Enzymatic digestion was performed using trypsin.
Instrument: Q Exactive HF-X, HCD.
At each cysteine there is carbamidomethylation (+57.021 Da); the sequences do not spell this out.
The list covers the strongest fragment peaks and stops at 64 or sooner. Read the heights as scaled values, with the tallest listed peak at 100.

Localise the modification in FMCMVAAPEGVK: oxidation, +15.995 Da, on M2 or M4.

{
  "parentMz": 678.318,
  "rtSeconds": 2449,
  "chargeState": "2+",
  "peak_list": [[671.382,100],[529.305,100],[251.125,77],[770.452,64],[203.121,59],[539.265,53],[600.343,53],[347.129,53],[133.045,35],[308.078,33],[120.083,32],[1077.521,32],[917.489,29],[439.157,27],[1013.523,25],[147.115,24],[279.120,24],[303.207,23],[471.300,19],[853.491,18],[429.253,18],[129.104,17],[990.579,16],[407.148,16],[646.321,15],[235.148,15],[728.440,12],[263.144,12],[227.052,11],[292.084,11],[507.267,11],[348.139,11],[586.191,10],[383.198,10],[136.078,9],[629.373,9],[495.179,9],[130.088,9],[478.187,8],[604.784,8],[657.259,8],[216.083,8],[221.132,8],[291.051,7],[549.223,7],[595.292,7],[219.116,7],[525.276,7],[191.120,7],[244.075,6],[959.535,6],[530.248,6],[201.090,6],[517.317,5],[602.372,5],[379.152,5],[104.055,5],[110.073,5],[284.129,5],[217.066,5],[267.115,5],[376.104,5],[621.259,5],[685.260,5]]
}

The answer is M4, corresponding to FMCM(ox)VAAPEGVK. Take y10++ at 539.265, y9 at 917.489 and y10 at 1077.521: this evidence fits M4 and not M2.

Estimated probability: 90%
Fragment ions: 147.115 y1 +K, 303.207 y3 +GV, 529.305 y5 +PE, 600.343 y6 +A, 671.382 y7 +A, 770.452 y8 +V, 917.489 y9 +M(ox), 1077.521 y10 +C, 539.265 y10++, 604.784 y11++ +M, 279.120 b2 +FM, 439.157 b3 +C, 586.191 b4 +M(ox), 685.260 b5 +V, 129.104 y1-H2O, 130.088 y1-NH3, 853.491 y9-CH4SO, 1013.523 y10-CH4SO, 507.267 y10-CH4SO++, 621.259 b5-CH4SO, 251.125 a2, 646.321 precursor-CH4SO++, 284.129 int(PEG), 292.084 int(MC), 308.078 int(CM(ox)), 383.198 int(PEGV), 407.148 int(CM(ox)V), 478.187 int(CM(ox)VA), 104.055 Imm-M, 120.083 Imm-F, 133.045 Imm-C(cam)